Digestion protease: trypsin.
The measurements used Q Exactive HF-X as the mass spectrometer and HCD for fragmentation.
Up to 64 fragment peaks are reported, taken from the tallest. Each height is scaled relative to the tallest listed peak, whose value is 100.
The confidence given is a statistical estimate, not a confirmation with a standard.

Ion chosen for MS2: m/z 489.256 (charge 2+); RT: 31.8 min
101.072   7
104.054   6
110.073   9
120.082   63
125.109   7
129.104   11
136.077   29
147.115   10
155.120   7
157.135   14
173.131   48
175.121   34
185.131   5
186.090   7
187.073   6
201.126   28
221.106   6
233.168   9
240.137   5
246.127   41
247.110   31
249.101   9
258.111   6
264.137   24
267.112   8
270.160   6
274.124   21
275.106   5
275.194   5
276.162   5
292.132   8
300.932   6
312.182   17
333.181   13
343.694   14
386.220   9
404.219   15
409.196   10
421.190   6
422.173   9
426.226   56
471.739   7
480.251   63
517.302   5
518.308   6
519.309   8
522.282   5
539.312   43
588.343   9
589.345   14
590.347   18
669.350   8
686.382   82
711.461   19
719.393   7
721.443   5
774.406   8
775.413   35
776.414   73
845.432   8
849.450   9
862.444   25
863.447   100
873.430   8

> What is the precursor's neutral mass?
Taking the proton mass 1.00728 off the m/z and then multiplying by 2 gives 976.497 Da.

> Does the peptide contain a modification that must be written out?
Modifications to report: none.

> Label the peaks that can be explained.
175.121 y1 | 312.182 y2 | 426.226 y3 | 539.312 y4 | 270.160 y4^2 | 686.382 y5 | 343.694 y5^2 | 849.450 y6 | 292.132 b2 | 409.196 y3-NH3 | 522.282 y4-NH3 | 669.350 y5-NH3 | 274.124 b2-H2O | 275.106 b2-NH3 | 421.190 b3-H2O | 422.173 b3-NH3 | 101.072 a1 | 264.137 a2 | 480.251 precursor-H2O^2 | 110.073 H immonium | 120.082 F immonium | 136.077 Y immonium

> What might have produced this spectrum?
QYFINHR
Est. probability: 0.99